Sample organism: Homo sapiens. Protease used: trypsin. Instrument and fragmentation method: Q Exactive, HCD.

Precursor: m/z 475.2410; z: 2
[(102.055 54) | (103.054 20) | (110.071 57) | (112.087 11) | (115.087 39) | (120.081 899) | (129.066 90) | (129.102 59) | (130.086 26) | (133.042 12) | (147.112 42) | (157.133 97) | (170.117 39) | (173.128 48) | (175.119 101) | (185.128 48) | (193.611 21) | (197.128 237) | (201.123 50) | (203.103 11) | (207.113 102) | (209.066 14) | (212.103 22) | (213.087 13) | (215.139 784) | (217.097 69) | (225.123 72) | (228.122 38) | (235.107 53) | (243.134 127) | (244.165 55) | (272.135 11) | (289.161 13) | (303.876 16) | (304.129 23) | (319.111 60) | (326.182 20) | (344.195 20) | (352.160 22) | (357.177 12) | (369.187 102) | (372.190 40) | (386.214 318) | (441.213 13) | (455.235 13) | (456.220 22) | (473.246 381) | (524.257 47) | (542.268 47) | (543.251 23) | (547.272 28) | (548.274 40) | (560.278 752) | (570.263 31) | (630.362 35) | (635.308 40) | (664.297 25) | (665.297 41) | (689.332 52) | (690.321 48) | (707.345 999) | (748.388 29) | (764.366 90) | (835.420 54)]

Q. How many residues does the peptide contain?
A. 8 residues.

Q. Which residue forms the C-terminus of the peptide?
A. R = arginine.

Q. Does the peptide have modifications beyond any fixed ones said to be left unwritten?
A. No modifications to list.

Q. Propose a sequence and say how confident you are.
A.
1) EIFSSPNR: 0.99

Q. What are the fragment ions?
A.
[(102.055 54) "a1" | (103.054 20) "none" | (110.071 57) "none" | (112.087 11) "immonium R-NH3" | (115.087 39) "none" | (120.081 899) "immonium F" | (129.066 90) "none" | (129.102 59) "none" | (130.086 26) "none" | (133.042 12) "none" | (147.112 42) "none" | (157.133 97) "none" | (170.117 39) "none" | (173.128 48) "none" | (175.119 101) "y1" | (185.128 48) "none" | (193.611 21) "none" | (197.128 237) "none" | (201.123 50) "none" | (203.103 11) "none" | (207.113 102) "internal FS-CO" | (209.066 14) "none" | (212.103 22) "internal PN" | (213.087 13) "none" | (215.139 784) "a2" | (217.097 69) "internal FS-H2O" | (225.123 72) "b2-H2O" | (228.122 38) "y4-H2O^2" | (235.107 53) "internal FS" | (243.134 127) "b2" | (244.165 55) "none" | (272.135 11) "y2-NH3" | (289.161 13) "y2" | (303.876 16) "none" | (304.129 23) "none" | (319.111 60) "none" | (326.182 20) "none" | (344.195 20) "none" | (352.160 22) "none" | (357.177 12) "none" | (369.187 102) "y3-NH3" | (372.190 40) "b3-H2O" | (386.214 318) "y3" | (441.213 13) "none" | (455.235 13) "y4-H2O" | (456.220 22) "y4-NH3" | (473.246 381) "y4" | (524.257 47) "none" | (542.268 47) "y5-H2O" | (543.251 23) "y5-NH3" | (547.272 28) "none" | (548.274 40) "none" | (560.278 752) "y5" | (570.263 31) "none" | (630.362 35) "none" | (635.308 40) "none" | (664.297 25) "none" | (665.297 41) "none" | (689.332 52) "y6-H2O" | (690.321 48) "y6-NH3" | (707.345 999) "y6" | (748.388 29) "none" | (764.366 90) "none" | (835.420 54) "none"]

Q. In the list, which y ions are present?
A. y1, y2, y3, y4, y5 and y6.